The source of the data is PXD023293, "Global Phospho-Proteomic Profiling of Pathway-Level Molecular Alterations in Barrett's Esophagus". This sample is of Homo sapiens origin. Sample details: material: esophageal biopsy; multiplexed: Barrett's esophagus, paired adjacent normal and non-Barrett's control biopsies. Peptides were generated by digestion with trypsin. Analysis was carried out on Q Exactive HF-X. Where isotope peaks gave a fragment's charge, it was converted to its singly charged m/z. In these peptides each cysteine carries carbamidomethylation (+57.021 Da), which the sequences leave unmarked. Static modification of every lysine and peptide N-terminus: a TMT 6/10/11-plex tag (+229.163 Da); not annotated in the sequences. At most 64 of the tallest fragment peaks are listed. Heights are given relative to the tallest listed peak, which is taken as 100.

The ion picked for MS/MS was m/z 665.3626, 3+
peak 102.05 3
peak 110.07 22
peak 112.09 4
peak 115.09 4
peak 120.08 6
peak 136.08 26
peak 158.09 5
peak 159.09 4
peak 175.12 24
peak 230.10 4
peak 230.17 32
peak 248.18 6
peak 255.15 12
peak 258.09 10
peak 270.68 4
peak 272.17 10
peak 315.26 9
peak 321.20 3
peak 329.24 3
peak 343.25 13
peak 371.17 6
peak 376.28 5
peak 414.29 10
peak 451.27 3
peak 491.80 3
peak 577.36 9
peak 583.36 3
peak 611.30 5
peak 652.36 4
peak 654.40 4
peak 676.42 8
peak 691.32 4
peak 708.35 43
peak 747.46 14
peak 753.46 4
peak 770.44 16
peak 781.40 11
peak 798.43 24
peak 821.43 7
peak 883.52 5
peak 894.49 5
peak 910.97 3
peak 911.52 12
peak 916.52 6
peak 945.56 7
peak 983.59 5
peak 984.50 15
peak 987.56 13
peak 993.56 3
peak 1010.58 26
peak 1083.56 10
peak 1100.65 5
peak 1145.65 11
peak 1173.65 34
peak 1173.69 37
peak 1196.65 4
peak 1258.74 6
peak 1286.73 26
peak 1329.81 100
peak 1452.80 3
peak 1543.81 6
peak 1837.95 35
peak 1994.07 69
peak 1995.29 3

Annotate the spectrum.
175.12 is y1 +R | 451.27 is y3 +IY | 611.30 is y4 +C | 708.35 is y5 +P | 821.43 is y6 +L | 984.50 is y7 +Y | 1083.56 is y8 +V | 1196.65 is y9 +I | 270.68 is b3 2+ +GPR | 798.43 is b5 +EE | 911.52 is b6 +I | 1010.58 is b7 +V | 1173.65 is b8 +Y | 1286.73 is b9 +L | 1543.81 is b11 +PC | 158.09 is y1-NH3 | 691.32 is y5-NH3 | 652.36 is b4-NH3 | 781.40 is b5-NH3 | 894.49 is b6-NH3 | 993.56 is b7-NH3 | 770.44 is a5 | 883.52 is a6 | 1145.65 is a8 | 1258.74 is a9 | 1994.07 is p | 371.17 is LPC internal | 102.05 is immonium E | 112.09 is immonium R-NH3 | 136.08 is immonium Y | 230.17 is tag ion

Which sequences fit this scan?
GPREEIVYLPCIYR
How sure: near certain, 99%

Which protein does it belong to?
Methanethiol oxidase (SELENBP1, Q13228), residues 21 to 34.